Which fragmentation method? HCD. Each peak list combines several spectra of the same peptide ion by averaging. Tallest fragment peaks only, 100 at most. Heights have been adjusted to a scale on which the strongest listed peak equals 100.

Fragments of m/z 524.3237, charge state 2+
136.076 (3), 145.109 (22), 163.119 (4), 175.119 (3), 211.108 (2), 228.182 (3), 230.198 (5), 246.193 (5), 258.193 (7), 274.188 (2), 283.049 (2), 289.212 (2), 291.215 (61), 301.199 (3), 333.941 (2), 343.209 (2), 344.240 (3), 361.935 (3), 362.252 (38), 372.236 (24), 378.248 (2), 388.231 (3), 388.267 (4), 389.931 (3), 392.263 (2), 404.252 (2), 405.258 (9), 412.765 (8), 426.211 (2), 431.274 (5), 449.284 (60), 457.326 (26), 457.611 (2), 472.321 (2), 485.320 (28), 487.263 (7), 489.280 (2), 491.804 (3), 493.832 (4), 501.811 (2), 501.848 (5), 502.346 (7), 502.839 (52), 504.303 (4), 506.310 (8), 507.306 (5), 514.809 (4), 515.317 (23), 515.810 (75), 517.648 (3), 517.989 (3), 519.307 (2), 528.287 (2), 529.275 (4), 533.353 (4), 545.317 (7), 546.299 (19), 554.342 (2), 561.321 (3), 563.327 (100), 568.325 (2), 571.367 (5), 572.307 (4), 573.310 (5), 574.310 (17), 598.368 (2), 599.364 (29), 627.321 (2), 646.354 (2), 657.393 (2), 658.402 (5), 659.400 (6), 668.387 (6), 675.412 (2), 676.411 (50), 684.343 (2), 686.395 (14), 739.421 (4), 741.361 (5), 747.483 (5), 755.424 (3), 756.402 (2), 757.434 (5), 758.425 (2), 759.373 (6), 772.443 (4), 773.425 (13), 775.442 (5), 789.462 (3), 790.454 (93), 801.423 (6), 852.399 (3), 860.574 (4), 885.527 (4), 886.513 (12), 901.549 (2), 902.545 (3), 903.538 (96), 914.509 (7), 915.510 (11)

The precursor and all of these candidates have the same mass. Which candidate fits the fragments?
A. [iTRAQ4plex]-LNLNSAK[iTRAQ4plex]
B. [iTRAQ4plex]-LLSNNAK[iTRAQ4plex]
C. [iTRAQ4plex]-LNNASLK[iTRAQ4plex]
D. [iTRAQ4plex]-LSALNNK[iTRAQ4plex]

Option A. Count of matched b and y ions: 12 for A, 6 for B, 6 for C and 6 for D.

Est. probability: 99%
Identified fragments:
  145.109 intact tag
  230.198 a(1)+
  258.193 b(1)+
  274.188 y(1)-NH3+
  291.215 y(1)+
  344.240 a(2)+
  362.252 y(2)+
  372.236 b(2)+
  431.274 y(3)-H2O+
  449.284 y(3)+
  457.326 a(3)+
  485.320 b(3)+
  515.317 prec-H2O++
  515.810 prec-NH3++
  545.317 y(4)-H2O+
  546.299 y(4)-NH3+
  563.327 y(4)+
  571.367 a(4)+
  599.364 b(4)+
  658.402 y(5)-H2O+
  668.387 b(5)-H2O+
  676.411 y(5)+
  686.395 b(5)+
  739.421 b(6)-H2O+
  757.434 b(6)+
  758.425 b(6)+ M+1
  772.443 y(6)-H2O+
  773.425 y(6)-NH3+
  790.454 y(6)+